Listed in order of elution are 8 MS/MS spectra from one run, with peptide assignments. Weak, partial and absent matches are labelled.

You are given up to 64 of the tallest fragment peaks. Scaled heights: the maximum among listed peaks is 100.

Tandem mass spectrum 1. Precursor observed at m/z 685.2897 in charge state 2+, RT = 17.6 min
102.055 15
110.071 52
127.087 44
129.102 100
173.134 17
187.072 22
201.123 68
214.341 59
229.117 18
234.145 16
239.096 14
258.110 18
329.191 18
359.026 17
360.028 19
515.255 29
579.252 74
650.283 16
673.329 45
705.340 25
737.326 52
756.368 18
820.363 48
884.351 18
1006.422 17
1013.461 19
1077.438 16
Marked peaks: 102.06 a1+; 201.12 a2+; 229.12 b2+; 329.19 y3-CH4SO+; 515.26 y5-CH4SO+; 579.25 y5+; 650.28 y6+; 737.33 y7+; 884.35 y8+; 1006.42 y10-CH4SO+
Peptide call: EVAGEM[Oxidation]SAGEAM[Oxidation]R
ID confidence: 90%
Other contenders: none

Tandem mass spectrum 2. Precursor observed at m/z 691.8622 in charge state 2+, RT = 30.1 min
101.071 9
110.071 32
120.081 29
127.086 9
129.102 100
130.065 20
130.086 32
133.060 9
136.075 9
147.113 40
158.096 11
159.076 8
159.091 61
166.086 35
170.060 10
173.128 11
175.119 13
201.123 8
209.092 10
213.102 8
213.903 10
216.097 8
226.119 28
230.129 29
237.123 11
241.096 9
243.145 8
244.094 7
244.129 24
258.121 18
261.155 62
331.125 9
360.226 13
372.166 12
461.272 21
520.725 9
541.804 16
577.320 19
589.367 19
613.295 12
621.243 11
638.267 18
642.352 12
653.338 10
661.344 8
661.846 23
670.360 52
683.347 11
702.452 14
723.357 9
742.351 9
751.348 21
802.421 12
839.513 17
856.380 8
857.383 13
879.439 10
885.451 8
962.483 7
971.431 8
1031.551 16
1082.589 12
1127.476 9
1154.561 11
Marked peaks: no ion series assigned
Peptide call: no reliable match

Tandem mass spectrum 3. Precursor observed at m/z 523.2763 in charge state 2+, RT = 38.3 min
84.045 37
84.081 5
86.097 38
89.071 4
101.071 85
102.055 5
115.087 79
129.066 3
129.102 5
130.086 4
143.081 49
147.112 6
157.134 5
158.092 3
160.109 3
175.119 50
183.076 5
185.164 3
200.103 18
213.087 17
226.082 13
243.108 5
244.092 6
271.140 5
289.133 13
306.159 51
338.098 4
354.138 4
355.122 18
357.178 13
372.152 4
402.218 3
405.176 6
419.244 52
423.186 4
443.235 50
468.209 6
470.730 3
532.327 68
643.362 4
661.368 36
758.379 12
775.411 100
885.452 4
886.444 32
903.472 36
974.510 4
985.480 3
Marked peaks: 84.05 imm(Q-NH3); 84.08 imm(K-NH3); 86.10 imm(L/I); 101.07 imm(Q); 115.09 a2+; 129.10 y1-H2O+; 130.09 y1-NH3+; 143.08 b2+; 147.11 y1+; 243.11 NAG internal; 271.14 b3+; 402.22 y3-H2O+; 758.38 y7-NH3+; 775.41 y7+; 886.44 y8-NH3+; 903.47 y8+; 974.51 y9+
Peptide call: AAQINAGC[Carbamidomethyl]LK
ID confidence: 60%
Other contenders: AAQNIAGC[Carbamidomethyl]LK, probability 5%
The order of two neighbouring residues is in doubt.

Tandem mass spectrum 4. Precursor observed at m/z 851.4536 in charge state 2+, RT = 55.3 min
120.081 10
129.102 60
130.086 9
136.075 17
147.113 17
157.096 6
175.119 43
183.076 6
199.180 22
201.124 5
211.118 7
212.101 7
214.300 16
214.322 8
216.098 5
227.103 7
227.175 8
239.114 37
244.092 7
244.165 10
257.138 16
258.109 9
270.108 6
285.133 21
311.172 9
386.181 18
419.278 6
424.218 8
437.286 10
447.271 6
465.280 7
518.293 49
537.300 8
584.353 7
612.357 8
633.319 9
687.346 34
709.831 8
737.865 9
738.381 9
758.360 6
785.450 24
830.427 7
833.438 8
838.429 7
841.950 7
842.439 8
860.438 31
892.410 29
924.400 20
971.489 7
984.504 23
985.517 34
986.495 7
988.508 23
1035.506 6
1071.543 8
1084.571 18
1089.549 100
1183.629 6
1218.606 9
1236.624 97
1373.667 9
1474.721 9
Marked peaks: no ion series assigned
Peptide call: not identified

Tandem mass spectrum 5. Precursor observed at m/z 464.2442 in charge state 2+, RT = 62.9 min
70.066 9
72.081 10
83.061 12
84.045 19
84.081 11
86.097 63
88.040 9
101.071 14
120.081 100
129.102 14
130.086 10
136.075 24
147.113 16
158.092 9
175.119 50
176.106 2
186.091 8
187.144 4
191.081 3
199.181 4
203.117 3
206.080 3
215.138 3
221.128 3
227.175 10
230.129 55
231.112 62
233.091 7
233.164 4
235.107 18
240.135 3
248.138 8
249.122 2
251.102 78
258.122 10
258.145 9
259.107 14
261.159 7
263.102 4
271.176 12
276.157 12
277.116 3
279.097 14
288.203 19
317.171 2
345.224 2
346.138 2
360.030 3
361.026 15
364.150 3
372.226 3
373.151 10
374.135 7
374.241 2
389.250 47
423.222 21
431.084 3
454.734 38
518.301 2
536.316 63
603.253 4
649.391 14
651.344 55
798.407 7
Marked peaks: 84.05 imm(Q-NH3); 86.10 imm(L/I); 88.04 imm(D); 101.07 a1+; 120.08 imm(F); 158.09 y1-NH3+; 175.12 y1+; 187.14 TL-CO internal; 215.14 TL internal; 221.13 FT-CO internal; 231.11 FT-H2O internal; 235.11 FD-CO internal; 248.14 a2+; 249.12 FT internal; 258.12 b2-H2O+; 259.11 b2-NH3+; 263.10 FD internal; 271.18 y2-NH3+; 288.20 y2+; 317.17 y5-H2O++; 346.14 DFT-H2O internal; 364.15 DFT internal; 372.23 y3-NH3+; 373.15 b3-H2O+; 374.14 b3-NH3+; 389.25 y3+; 454.73 precursor-H2O++; 536.32 y4+; 651.34 y5+; 798.41 y6+
Peptide call: QFDFTLR as its M+1 isotope
ID confidence: 85%
Other contenders: none

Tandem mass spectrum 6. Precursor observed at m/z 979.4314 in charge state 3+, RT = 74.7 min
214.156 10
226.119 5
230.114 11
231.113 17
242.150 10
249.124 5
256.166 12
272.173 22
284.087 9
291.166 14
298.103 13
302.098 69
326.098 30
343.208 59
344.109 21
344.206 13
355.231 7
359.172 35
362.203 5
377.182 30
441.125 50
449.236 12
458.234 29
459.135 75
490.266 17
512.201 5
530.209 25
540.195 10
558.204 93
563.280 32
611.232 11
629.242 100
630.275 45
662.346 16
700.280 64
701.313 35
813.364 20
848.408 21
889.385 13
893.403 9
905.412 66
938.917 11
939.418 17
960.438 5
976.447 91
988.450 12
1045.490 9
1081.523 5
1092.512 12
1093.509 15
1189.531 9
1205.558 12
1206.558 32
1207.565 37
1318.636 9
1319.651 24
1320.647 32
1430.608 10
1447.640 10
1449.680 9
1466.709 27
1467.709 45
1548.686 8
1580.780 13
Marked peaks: no ion series assigned
Peptide call: unknown
Part of the spectrum fits: FTQIFINNEWVNSASGK, charge 2, m/z 977.99; its peaks: 249.12 b2+; 291.17 y3+; 362.20 y4+; 377.18 b3+; 449.24 y5+; 490.27 b4+; 563.28 y6+; 662.35 y7+; 1205.56 y11+; 1318.64 y12+

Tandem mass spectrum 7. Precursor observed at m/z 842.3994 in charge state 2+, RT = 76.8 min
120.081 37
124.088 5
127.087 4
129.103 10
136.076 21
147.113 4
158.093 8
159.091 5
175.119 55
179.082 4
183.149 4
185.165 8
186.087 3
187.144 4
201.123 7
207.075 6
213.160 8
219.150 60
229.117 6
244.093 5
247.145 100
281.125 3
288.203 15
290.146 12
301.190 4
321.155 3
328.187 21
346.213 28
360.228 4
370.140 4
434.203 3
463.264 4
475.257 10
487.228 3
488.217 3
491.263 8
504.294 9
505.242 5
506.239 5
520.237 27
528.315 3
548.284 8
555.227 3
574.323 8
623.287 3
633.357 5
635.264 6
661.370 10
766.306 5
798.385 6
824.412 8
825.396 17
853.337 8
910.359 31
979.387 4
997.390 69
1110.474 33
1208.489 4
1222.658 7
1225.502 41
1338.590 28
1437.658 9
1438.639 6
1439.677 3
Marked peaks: no ion series assigned
Peptide call: not identified

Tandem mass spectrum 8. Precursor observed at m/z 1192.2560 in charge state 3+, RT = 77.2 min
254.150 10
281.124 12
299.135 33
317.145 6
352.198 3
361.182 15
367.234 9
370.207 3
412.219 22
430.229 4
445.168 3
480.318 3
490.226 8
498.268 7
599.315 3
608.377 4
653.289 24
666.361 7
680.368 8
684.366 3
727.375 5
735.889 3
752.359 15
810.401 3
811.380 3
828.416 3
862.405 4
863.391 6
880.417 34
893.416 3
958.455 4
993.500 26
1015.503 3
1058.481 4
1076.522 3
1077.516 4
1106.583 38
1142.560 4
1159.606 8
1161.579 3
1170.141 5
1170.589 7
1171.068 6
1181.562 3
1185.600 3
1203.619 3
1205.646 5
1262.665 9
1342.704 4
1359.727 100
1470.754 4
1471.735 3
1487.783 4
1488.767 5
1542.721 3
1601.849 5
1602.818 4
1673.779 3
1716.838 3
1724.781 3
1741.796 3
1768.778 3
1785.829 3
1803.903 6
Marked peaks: no ion series assigned
Peptide call: unknown

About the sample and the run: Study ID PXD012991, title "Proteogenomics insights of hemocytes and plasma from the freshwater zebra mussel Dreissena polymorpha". Taxon: Dreissena polymorpha. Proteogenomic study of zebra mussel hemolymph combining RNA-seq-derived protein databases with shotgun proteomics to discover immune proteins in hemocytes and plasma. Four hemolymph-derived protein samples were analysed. Proteolytic enzyme: trypsin. Recorded on Q Exactive.